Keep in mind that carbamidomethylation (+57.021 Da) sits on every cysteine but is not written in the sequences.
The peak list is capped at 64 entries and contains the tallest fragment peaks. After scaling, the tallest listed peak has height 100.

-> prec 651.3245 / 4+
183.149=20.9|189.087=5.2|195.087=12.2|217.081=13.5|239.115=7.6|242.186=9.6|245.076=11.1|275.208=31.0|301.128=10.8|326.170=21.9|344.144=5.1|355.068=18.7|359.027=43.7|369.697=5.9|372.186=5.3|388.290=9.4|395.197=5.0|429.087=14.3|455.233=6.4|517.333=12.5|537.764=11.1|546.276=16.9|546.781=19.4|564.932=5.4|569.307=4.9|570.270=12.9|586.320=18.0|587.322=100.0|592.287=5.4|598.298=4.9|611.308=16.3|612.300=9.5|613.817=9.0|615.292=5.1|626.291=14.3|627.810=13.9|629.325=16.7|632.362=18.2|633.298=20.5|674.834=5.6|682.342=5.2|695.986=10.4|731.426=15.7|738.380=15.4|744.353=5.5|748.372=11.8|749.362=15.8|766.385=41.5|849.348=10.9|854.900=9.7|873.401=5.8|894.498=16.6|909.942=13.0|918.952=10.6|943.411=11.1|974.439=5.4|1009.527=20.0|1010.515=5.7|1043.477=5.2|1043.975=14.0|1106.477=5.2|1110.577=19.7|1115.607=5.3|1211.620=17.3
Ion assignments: [(275.208, "y2 +KK"), (388.290, "y3 +I"), (517.333, "y4 +E"), (632.362, "y5 +D"), (731.426, "y6 +V"), (894.498, "y7 +Y"), (1009.527, "y8 +D"), (1110.577, "y9 +T"), (1211.620, "y10 +T"), (674.834, "y11^2 +H"), (918.952, "y15^2"), (372.186, "b3 +KEN"), (629.325, "b6 +GVT"), (766.385, "b7 +H"), (546.276, "b10^2 +PID"), (627.810, "b11^2 +Y"), (854.900, "b15^2"), (570.270, "b15^3"), (1043.477, "b18^2 +YVD"), (695.986, "b18^3"), (546.781, "y9-18^2"), (909.942, "y15-18^2"), (611.308, "b6-18"), (612.300, "b6-17"), (748.372, "b7-18"), (749.362, "b7-17"), (537.764, "b10-17^2"), (189.087, "int. TD-28"), (217.081, "int. TD"), (239.115, "int. TH"), (242.186, "int. IK"), (245.076, "int. DE"), (301.128, "int. YH"), (326.170, "int. PID"), (344.144, "int. VDE"), (626.291, "int. PIDYH")]
Putative peptide: KENGVTHPIDYHTTDYVDEIKK, probability 99%
Modifications: none; Formula: C115H176N30O39; Precursor mass error: -0.8 ppm; Backbone bonds with an ion: 14 of 21; From protein: Synaptic vesicle membrane protein VAT-1 homolog (VAT1, Q99536); Protein positions: 230-251

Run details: Sample source (organism): Homo sapiens. Note that fragmentation was by HCD.